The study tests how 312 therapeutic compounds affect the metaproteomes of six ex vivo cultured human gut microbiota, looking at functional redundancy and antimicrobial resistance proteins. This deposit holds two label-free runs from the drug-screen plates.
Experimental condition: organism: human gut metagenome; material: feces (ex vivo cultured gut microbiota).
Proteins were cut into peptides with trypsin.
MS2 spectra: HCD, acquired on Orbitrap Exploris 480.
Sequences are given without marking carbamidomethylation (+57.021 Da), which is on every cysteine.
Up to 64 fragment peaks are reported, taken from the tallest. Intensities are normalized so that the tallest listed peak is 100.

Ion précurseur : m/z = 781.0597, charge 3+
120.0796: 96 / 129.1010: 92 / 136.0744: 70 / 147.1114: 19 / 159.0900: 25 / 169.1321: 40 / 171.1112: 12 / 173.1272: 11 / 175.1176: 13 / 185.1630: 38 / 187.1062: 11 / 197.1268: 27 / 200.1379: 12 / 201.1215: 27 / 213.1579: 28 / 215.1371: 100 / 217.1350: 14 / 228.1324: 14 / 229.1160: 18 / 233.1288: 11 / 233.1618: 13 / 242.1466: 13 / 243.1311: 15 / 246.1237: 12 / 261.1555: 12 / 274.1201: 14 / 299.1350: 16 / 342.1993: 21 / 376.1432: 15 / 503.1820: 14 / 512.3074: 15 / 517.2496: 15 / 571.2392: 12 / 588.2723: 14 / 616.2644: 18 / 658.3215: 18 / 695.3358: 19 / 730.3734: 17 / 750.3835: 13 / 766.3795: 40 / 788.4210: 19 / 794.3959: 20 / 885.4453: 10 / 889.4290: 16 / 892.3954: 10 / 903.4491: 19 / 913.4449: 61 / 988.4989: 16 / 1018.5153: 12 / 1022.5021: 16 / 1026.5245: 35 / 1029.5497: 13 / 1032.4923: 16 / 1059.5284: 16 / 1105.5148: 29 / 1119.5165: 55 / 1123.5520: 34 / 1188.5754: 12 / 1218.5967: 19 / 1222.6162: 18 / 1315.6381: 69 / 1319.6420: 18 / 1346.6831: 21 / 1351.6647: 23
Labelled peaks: y1 +R = 175.12, y8 = 788.42, y9 +D = 903.45, y10 +E = 1032.49, y11 +S = 1119.52, y12 +V = 1218.60, y13 +P = 1315.64, y13^2 = 658.32, b8 = 695.34, b9 +A = 766.38, b10 +F = 913.44, b11 +I = 1026.52, y9-18 = 885.45, GGL internal = 228.13, imm F = 120.08
Candidates, best first: {"SHVGGLSGAFIPVSEDSAIEAAAR": "90%"}
Calculated monoisotopic mass: 2340.1710 Da
Intensity explained: 32%
Cleavages seen: 10 of 23
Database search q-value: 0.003
Observed mass: 2340.157 Da